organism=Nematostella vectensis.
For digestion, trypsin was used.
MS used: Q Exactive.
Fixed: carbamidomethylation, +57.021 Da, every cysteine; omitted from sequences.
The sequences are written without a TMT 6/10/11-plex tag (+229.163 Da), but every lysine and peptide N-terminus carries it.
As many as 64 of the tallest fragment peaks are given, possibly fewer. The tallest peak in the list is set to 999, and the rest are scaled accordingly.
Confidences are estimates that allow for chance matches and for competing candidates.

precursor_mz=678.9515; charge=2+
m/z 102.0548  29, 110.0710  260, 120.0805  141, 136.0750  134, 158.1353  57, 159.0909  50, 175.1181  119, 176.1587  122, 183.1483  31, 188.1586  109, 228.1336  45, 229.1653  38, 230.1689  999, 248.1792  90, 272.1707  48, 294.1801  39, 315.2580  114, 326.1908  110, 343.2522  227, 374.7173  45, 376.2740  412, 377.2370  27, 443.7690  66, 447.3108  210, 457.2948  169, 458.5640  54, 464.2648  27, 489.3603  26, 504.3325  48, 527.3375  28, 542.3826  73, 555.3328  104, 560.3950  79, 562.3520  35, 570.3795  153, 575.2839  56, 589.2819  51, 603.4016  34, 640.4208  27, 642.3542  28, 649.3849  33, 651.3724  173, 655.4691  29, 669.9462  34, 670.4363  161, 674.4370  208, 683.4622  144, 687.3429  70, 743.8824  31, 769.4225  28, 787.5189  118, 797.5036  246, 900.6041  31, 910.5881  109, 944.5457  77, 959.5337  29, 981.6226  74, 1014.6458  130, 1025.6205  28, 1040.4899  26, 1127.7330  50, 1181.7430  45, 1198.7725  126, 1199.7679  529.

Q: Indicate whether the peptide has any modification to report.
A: No reportable modification.

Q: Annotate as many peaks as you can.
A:
376.27 → y1+
447.31 → y2+
560.40 → y3+
674.44 → y4+
787.52 → y5+
900.60 → y6+
1014.65 → y7+
343.25 → b1+
457.29 → b2+
570.38 → b3+
683.46 → b4+
797.50 → b5+
910.59 → b6+
981.62 → b7+
315.26 → a1+
542.38 → a3+
655.47 → a4+
669.95 → precursor-H2O++
670.44 → precursor-NH3++
230.17 → cleaved tag

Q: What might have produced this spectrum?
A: LNLLNIAK
Confidence: near certain
Next best: none close